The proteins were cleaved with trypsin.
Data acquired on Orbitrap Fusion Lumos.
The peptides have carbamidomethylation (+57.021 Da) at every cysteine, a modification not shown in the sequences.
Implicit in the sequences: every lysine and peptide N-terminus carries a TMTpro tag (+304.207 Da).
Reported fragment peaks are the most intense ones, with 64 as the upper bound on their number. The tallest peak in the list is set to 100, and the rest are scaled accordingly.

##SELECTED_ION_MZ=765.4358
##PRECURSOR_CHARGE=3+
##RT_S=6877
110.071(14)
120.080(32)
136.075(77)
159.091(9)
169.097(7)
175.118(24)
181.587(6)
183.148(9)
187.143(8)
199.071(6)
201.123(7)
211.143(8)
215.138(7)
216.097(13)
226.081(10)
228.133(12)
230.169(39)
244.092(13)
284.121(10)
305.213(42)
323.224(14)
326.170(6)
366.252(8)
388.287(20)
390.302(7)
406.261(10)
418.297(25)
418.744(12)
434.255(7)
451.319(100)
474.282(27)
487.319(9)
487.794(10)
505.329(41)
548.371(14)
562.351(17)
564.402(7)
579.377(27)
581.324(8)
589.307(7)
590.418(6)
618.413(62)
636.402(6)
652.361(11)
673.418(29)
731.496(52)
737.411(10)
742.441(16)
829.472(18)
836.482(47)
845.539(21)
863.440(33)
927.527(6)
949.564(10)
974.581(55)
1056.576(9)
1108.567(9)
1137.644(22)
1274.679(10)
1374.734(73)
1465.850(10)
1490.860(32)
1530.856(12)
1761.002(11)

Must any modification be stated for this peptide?
None to report.

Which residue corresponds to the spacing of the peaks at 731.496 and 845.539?
That is a gap of 114.043, so it matches asparagine (N) (residue mass 114.043).

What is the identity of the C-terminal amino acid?
Lysine, K.

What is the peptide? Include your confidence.
LSIINEYLSQSYQK
Chance of being right: 99%

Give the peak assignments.
136.075 = imm(Y); 201.123 = int SI; 216.097 = int SQ; 226.081 = int NE-H2O; 228.133 = int IN; 244.092 = int NE; 305.213 = cleaved tag; 390.302 = a1; 418.297 = b1; 451.319 = y1; 487.319 = b2-H2O; 505.329 = b2; 562.351 = y2-NH3; 579.377 = y2; 590.418 = a3; 618.413 = b3; 731.496 = b4; 742.441 = y3; 829.472 = y4; 845.539 = b5; 974.581 = b6; 1137.644 = b7